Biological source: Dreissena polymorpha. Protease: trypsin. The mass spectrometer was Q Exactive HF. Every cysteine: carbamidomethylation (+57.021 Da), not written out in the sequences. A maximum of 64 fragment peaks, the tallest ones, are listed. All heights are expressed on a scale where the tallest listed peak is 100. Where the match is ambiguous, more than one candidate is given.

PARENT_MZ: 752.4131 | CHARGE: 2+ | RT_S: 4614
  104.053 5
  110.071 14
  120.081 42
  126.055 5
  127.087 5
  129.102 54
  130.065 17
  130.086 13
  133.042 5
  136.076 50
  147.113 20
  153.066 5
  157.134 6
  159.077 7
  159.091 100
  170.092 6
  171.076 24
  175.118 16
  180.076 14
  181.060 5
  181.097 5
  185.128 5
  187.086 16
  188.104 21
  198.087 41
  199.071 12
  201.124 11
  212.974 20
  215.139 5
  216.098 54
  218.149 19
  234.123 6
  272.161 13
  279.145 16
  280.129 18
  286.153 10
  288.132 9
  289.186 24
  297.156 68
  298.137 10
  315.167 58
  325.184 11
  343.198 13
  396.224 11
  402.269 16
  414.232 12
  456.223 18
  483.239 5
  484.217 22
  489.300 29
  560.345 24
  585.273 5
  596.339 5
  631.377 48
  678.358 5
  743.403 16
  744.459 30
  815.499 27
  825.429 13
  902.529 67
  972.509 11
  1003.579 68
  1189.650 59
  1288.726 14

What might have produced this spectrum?
QSVWTSAIAASLAAK 99%

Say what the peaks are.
{"y1-H2O": 129.102, "y1-NH3": 130.086, "y1": 147.113, "int(AI-CO)": 157.134, "int(SA)": 159.077, "W immonium": 159.091, "int(AI)": 185.128, "a2": 188.104, "b2-H2O": 198.087, "b2-NH3": 199.071, "y2-NH3": 201.124, "b2": 216.098, "y2": 218.149, "y3-NH3": 272.161, "int(VW)": 286.153, "int(WT)": 288.132, "y3": 289.186, "b3-H2O": 297.156, "b3-NH3": 298.137, "b3": 315.167, "int(SAIA)": 343.198, "y4": 402.269, "b4-H2O": 483.239, "b4-NH3": 484.217, "y5": 489.300, "y6": 560.345, "b5-NH3": 585.273, "y7": 631.377, "p-H2O++": 743.403, "y8": 744.459, "y9": 815.499, "y10": 902.529, "y11": 1003.579, "y12": 1189.650, "y13": 1288.726}

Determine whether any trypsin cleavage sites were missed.
Zero missed sites.

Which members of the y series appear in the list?
y1, y2, y3, y4, y5, y6, y7, y8, y9, y10, y11, y12 and y13.

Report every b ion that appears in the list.
b2 and b3.

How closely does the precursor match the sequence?
The theoretical value, m/z 752.4119, yields a relative error of +1.6 ppm.